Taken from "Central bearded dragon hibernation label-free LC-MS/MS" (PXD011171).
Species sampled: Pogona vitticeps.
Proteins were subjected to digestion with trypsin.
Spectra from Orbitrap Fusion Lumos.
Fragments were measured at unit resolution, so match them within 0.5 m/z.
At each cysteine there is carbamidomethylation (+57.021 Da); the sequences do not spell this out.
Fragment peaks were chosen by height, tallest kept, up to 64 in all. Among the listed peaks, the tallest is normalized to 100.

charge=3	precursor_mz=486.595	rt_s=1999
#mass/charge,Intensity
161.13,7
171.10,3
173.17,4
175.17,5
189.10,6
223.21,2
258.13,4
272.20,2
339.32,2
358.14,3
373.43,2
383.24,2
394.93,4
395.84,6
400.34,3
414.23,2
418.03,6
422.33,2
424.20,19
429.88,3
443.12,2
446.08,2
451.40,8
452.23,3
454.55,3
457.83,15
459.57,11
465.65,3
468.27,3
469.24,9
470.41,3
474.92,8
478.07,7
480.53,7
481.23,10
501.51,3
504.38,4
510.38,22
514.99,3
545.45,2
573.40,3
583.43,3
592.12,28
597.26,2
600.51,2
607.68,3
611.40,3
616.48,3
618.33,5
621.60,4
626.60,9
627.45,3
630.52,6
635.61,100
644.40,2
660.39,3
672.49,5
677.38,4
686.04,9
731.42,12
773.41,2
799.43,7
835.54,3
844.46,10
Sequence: STSYTKIASTSRR
Estimated confidence: very strong
Competing matches: n/a
Modifications: none
Chemical formula: C60H104N20O22
Cleavages seen: 7 of 12
Source protein: non-specific serine/threonine protein kinase (DCLK1, A0A6J0SWQ0)
Neutral mass: 1456.763 Da
What each peak is:
- 635.61: y11^2
- 592.12: y10^2
- 510.38: y9^2
- 424.20: y11^3
- 457.83: y12^3
- 459.57: y8^2
- 626.60: y11-18^2
- 686.04: y12^2
- 161.13: a2
- 189.10: b2
- 175.17: y1
- 677.38: y6
- 171.10: b2-18